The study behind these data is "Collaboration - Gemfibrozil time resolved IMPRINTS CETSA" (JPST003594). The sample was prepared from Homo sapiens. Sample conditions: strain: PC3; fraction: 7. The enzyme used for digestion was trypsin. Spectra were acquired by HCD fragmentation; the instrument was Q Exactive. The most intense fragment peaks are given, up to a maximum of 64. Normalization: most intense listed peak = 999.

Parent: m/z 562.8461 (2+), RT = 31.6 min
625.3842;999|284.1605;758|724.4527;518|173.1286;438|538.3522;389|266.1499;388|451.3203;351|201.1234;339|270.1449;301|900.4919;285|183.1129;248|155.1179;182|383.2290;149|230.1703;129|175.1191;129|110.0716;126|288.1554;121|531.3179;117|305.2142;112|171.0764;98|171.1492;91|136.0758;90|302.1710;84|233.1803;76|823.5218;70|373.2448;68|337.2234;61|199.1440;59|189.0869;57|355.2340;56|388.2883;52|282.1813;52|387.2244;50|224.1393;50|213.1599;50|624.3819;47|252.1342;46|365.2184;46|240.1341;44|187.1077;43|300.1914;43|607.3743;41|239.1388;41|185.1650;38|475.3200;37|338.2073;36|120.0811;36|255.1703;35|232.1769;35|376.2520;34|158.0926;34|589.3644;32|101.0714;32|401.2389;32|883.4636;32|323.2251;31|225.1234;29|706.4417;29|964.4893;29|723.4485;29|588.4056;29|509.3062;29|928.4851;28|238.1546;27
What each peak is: 451.3203 (y(1) +K[TMTpro]), 538.3522 (y(2) +S), 625.3842 (y(3) +S), 724.4527 (y(4) +V), 823.5218 (y(5) +V), 201.1234 (b(2) +IS), 302.1710 (b(3) +T), 401.2389 (b(4) +V), 607.3743 (y(3)-H2O), 706.4417 (y(4)-H2O), 183.1129 (b(2)-H2O), 284.1605 (b(3)-H2O), 383.2290 (b(4)-H2O), 173.1286 (a(2)), 373.2448 (a(4)), 171.0764 (int. ST-H2O), 171.1492 (int. VV-CO), 187.1077 (int. VS), 189.0869 (int. ST), 199.1440 (int. VV), 270.1449 (int. STV-H2O), 282.1813 (int. TVV-H2O), 288.1554 (int. STV), 300.1914 (int. TVV), 387.2244 (int. STVV), 305.2142 (cleaved tag)
Leading candidate: ISTVVSSK[TMTpro] [99%]
Modifications: a TMTpro tag on K8
Error: +0.3 ppm
Bonds covered: 6 of 7
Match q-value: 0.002
From protein: Signal recognition particle 14 kDa protein (SRP14, P37108)
Location: 67-74
Neutral mass: 1123.678 Da